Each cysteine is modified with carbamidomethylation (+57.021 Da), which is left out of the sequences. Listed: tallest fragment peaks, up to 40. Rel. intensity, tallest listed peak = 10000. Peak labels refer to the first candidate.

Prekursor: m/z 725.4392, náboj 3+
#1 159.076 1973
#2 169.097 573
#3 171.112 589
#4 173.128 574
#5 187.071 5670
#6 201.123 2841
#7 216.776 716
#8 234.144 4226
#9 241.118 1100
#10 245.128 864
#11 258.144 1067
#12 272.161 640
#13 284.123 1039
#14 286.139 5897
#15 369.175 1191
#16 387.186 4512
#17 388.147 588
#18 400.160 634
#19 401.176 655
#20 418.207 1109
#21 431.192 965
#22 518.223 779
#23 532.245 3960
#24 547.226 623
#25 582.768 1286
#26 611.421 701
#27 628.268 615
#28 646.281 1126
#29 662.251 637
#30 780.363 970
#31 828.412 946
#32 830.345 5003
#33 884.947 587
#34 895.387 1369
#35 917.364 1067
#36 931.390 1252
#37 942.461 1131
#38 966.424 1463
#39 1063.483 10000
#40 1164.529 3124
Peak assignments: -
Assignment: LKPSVIIGVAGAGPLFTHGVIK [about even, 60%]; or something unlisted [about even, 40%]

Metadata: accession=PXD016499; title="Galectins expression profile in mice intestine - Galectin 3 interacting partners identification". Species: Mus musculus. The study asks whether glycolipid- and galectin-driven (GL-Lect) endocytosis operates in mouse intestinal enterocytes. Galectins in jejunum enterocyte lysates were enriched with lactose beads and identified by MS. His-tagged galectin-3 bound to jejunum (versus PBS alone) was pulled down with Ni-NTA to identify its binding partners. Sample details: strain: C57BL/6; material: jejunum enterocytes. Digestion was done with trypsin. Tandem mass spectra were obtained by HCD.